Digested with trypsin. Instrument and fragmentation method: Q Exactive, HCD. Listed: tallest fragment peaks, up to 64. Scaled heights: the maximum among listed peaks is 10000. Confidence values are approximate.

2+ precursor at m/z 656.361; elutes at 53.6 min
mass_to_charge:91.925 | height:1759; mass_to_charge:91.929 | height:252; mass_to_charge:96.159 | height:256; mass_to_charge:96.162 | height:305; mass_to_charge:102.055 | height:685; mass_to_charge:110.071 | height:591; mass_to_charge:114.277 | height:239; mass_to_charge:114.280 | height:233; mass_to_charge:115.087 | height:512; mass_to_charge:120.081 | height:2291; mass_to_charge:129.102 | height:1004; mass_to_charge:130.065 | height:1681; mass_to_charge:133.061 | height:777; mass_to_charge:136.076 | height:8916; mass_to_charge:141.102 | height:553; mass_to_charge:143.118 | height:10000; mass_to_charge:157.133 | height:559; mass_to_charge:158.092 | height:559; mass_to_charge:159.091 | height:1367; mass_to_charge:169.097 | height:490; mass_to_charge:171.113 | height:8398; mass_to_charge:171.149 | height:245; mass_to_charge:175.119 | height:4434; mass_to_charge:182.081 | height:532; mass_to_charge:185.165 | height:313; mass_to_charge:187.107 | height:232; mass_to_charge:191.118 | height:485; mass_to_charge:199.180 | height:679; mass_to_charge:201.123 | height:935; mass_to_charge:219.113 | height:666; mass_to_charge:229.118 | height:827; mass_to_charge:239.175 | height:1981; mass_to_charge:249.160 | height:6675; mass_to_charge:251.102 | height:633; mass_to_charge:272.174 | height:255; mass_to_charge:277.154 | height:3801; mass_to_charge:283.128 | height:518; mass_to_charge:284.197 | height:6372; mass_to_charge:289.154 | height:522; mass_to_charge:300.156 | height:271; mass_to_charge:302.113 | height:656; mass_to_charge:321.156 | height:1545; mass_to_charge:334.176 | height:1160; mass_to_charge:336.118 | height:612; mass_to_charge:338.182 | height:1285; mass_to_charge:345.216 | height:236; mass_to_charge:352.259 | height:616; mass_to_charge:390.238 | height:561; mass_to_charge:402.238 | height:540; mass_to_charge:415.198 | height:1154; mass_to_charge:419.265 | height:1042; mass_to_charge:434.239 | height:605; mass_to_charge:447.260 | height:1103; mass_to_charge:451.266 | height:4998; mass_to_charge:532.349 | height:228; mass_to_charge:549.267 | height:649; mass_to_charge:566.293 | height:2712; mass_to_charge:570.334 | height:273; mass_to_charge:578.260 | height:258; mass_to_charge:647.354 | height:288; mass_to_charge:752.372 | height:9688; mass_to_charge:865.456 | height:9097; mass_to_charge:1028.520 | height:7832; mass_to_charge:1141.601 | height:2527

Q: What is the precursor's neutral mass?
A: The m/z less the proton mass (1.00728), all multiplied by 2, is 1310.707 Da.

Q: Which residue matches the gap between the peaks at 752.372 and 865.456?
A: Here the gap is 113.084, a match for leucine or isoleucine (L/I) with its residue mass of 113.084.

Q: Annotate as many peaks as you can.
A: 175.119 [y1 +R], 338.182 [y2 +Y], 451.266 [y3 +L], 566.293 [y4 +D], 752.372 [y5 +W], 865.456 [y6 +L], 1028.520 [y7 +Y], 1141.601 [y8 +L], 171.113 [b2 +GI], 284.197 [b3 +L], 447.260 [b4 +Y], 158.092 [y1-NH3], 321.156 [y2-NH3], 434.239 [y3-NH3], 549.267 [y4-NH3], 143.118 [a2], 419.265 [a4], 647.354 [p-H2O^2], 201.123 [internal DL-CO], 229.118 [internal DL], 249.160 [internal LY-CO], 277.154 [internal LY], 302.113 [internal WD], 390.238 [internal ILY], 415.198 [internal LWD], 578.260 [internal YLWD], 136.076 [Y immonium], 159.091 [W immonium]

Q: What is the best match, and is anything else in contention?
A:
1. GILYLWDLYR, confident